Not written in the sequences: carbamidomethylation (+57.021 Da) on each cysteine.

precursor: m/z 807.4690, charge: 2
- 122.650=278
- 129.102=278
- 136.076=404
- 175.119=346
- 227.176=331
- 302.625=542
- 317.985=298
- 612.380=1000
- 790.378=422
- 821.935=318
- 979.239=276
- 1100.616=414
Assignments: 175.119 y1; 612.380 y5; 1100.616 y9; 227.176 b2
Best hit: LLTSVILM(+15.99)DPVIQR 90%
Molecular formula: C72H128N18O21S
Precursor error: +0.8 ppm
Explained intensity: 43%
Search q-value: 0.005
Protein: AB hydrolase-1 domain-containing protein (ASPBRDRAFT_49388, A0A1L9U2L4)
Residues: 158-171
Protein's organism: Aspergillus brasiliensis
Observed mass: 1612.923 Da
Order not fixed by the main ion series: T3-V5, I6-D9, P10-Q13

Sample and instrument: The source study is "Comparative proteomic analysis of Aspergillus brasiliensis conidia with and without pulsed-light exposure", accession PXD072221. Species of origin: Aspergillus brasiliensis CBS 101740. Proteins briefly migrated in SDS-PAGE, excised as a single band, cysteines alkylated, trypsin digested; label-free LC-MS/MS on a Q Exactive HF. Recorded for this sample: strain: CBS 101740; material: conidia; treatment: pulsed light; dose: 1.24 J/cm2. Proteolysis was carried out with trypsin. Acquisition instrument: Q Exactive HF.